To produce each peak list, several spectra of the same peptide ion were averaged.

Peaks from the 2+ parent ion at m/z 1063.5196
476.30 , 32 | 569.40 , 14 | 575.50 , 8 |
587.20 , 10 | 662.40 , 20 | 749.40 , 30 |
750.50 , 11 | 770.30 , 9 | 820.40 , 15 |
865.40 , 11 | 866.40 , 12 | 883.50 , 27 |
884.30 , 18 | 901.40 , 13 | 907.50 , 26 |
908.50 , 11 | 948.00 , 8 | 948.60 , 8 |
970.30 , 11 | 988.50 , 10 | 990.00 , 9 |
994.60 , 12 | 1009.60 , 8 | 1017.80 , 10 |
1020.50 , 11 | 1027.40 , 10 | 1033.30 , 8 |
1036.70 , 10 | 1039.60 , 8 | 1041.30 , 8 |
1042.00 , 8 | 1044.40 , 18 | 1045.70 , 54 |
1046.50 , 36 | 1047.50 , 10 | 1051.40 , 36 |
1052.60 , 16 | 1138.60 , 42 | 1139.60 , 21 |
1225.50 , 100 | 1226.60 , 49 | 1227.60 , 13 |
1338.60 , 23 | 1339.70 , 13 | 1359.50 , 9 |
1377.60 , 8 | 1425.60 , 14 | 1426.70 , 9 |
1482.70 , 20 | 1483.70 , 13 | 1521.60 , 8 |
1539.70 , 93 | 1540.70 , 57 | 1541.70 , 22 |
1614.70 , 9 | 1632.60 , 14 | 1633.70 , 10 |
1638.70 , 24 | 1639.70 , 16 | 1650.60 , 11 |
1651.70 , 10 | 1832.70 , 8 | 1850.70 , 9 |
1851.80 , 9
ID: SGSGAQVGGSISSGSSASSVTVTR (99%)
Elemental formula: C83H144N28O37 | Calculated monoisotopic mass: 2125.0247 Da | Intensity explained: 72% | Bonds covered: 17 of 23 | Protein match: Prelamin-A/C (Lmna, P48679) | Taxon: Rattus norvegicus | Order taken from the database: S1-S3, G4-Q6, T21-V22, T23-R24
Ions assigned: y4 (476.30), y5 (575.50), b7 (587.20), y6 (662.40), y7 (749.40), y7 iso1 (750.50), b10-H2O or y17 2+ (770.30), y8 (820.40), b11-H2O (883.50), b11 (901.40), y9 (907.50), y9 iso1 (908.50), y21 2+ (948.00), b12-H2O (970.30), b12 (988.50), y10 (994.60), y11 (1051.40), y11 iso1 (1052.60), y12 (1138.60), y12 iso1 (1139.60), y13 (1225.50), y13 iso1 (1226.60), y14 (1338.60), y14 iso1 (1339.70), b17-H2O (1359.50), b17 (1377.60), y15 (1425.60), y15 iso1 (1426.70), y16 (1482.70), y16 iso1 (1483.70), y17 (1539.70), y17 iso1 (1540.70), b20-H2O (1632.60), y18 (1638.70), y18 iso1 (1639.70), b20 (1650.60), b20 iso1 (1651.70), b22-H2O (1832.70), b22 (1850.70), b22 iso1 (1851.80)

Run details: The sample was obtained from Rattus norvegicus. MS/MS fragmentation: CID. The fragment scans are low resolution (about ±0.5 m/z).